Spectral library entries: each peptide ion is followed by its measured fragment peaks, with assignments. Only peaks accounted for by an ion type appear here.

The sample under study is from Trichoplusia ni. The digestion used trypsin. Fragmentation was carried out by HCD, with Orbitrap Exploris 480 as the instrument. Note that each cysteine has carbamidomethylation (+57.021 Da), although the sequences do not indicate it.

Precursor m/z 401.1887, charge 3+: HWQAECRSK
129.102,100 (y(1)-H2O)
130.086,23 (y(1)-NH3)
147.113,24 (y(1))
159.092,50 (immonium W)
226.606,12 (b(3)^2+)
275.642,22 (y(4)^2+)
296.150,41 (a(2))
324.146,53 (b(2))
390.246,10 (y(3))
395.517,11 (p-NH3^3+)
430.706,11 (y(7)-H2O^2+)
431.199,35 (y(7)-NH3^2+)
434.194,50 (b(3)-H2O)
452.203,28 (b(3))
484.710,9 (b(7)^2+)
523.241,26 (b(4))
533.250,27 (y(4)-NH3)
550.276,64 (y(4))
661.311,19 (y(5)-H2O)
679.320,35 (y(5))
750.360,38 (y(6))
861.390,12 (y(7)-NH3)
878.417,12 (y(7))
Chance of being right: 99%

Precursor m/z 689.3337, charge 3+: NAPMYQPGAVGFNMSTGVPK
120.081,58 (immonium F)
129.102,17 (y(1)-H2O)
130.086,7 (y(1)-NH3)
136.076,17 (immonium Y)
147.113,17 (y(1))
155.081,14 (internal PG)
158.092,51 (a(2))
186.087,26 (b(2))
201.105,15 (internal PM-CO)
226.118,18 (internal QP)
226.155,13 (y(2)-H2O)
229.100,27 (internal PM)
244.165,100 (y(2))
262.118,7 (internal FN)
283.140,13 (b(3))
292.129,8 (internal YQ)
319.140,8 (internal GFN)
325.187,8 (internal PGAV)
392.163,18 (internal PMY)
400.255,7 (y(4))
414.179,6 (b(4))
501.301,7 (y(5))
520.222,40 (internal PMYQ)
577.243,10 (b(5))
588.335,22 (y(6))
674.295,12 (internal PMYQPG)
681.345,6 (y(14)^2+)
705.302,19 (b(6))
719.375,18 (y(7))
816.392,5 (y(8)-NH3)
826.907,6 (y(16)^2+)
833.419,23 (y(8))
859.372,7 (b(8))
913.383,5 (b(9)-NH3)
930.414,10 (b(9))
980.487,11 (y(9))
1020.475,5 (y(10)-NH3)
1037.507,44 (y(10))
1136.577,10 (y(11))
1361.690,12 (y(14))
Chance of being right: 99%

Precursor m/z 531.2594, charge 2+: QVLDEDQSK
129.102,24 (y(1)-H2O)
130.086,7 (y(1)-NH3)
147.113,13 (y(1))
200.139,75 (a(2))
201.124,7 (internal LD-CO)
210.124,34 (b(2)-H2O)
211.107,10 (b(2)-NH3)
217.082,6 (internal DE-CO)
228.134,16 (b(2))
229.118,16 (internal LD)
234.145,26 (y(2))
245.076,13 (internal DE)
323.207,8 (b(3)-H2O)
344.194,14 (y(3)-H2O)
345.177,25 (y(3)-NH3)
360.104,6 (internal DED)
362.204,14 (y(3))
438.234,10 (b(4)-H2O)
477.232,18 (y(4))
488.161,6 (internal DEDQ)
522.254,68 (p-H2O^2+)
567.277,8 (b(5)-H2O)
588.261,9 (y(5)-H2O)
606.273,49 (y(5))
682.305,17 (b(6)-H2O)
703.290,18 (y(6)-H2O)
704.277,7 (y(6)-NH3)
721.299,97 (y(6))
810.364,13 (b(7)-H2O)
816.373,9 (y(7)-H2O)
834.382,100 (y(7))
933.456,8 (y(8))
Chance of being right: 99%

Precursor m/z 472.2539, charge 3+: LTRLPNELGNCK
129.102,18 (y(1)-H2O)
130.086,11 (y(1)-NH3)
133.043,16 (immonium C(cam))
147.113,14 (y(1))
172.072,5 (internal GN)
187.145,7 (a(2))
197.129,7 (b(2)-H2O)
215.139,10 (b(2))
242.665,5 (b(4)^2+)
289.133,6 (y(2)-H2O)
290.117,5 (y(2)-NH3)
291.192,6 (b(5)^2+)
307.143,45 (y(2))
332.101,11 (internal GNC)
343.244,5 (a(3))
348.214,8 (b(6)^2+)
371.240,26 (b(3))
404.161,8 (y(3)-NH3)
404.223,7 (b(7)-NH3^2+)
412.733,11 (b(7)^2+)
421.185,11 (y(3))
456.330,8 (a(4))
461.180,12 (y(4)-NH3)
478.207,100 (y(4))
484.324,34 (b(4))
591.291,38 (y(5))
600.811,10 (y(10)^2+)
642.332,5 (y(11)-H2O^2+)
642.823,10 (y(11)-NH3^2+)
651.335,39 (y(11)^2+)
667.423,5 (a(6))
695.420,35 (b(6))
702.323,8 (y(6)-H2O)
720.335,9 (y(6))
796.468,22 (a(7))
807.438,13 (b(7)-NH3)
824.462,50 (b(7))
834.379,6 (y(7))
931.429,5 (y(8))
Chance of being right: 99%

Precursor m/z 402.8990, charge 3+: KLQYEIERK
129.102,100 (y(1)-H2O)
130.086,33 (y(1)-NH3)
136.076,45 (immonium Y)
147.113,44 (y(1))
152.111,19 (y(2)^2+)
273.174,14 (y(4)^2+)
353.220,17 (b(3)-NH3)
432.255,48 (y(3))
516.283,10 (b(4)-NH3)
539.802,15 (y(8)^2+)
545.340,51 (y(4))
837.446,19 (y(6))
Chance of being right: 99%

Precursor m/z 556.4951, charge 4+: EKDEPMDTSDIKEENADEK
129.102,100 (y(1)-H2O)
130.086,31 (y(1)-NH3)
147.113,38 (y(1))
171.076,9 (internal TS-H2O)
189.087,17 (internal TS)
217.082,16 (internal DT)
240.134,16 (b(2)-H2O)
242.186,8 (internal IK)
258.145,60 (b(2))
276.155,41 (y(2))
291.132,16 (b(5)-H2O^2+)
342.129,7 (internal DEP)
344.128,16 (internal PMD)
355.161,13 (b(3)-H2O)
373.171,9 (b(3))
391.181,8 (y(3))
419.142,11 (internal DTSD)
481.725,22 (y(8)^2+)
484.201,28 (b(4)-H2O)
502.215,15 (b(4))
538.266,25 (y(9)^2+)
576.263,9 (y(5))
581.258,28 (b(5)-H2O)
599.267,18 (b(5))
639.298,45 (y(11)^2+)
687.297,14 (y(6)-H2O)
689.820,26 (y(12)^2+)
705.304,12 (y(6))
712.298,10 (b(6)-H2O)
738.328,17 (y(13)-H2O^2+)
747.333,50 (y(13)^2+)
816.339,9 (y(7)-H2O)
834.347,43 (y(7))
845.331,11 (b(7))
962.440,37 (y(8))
Chance of being right: 99%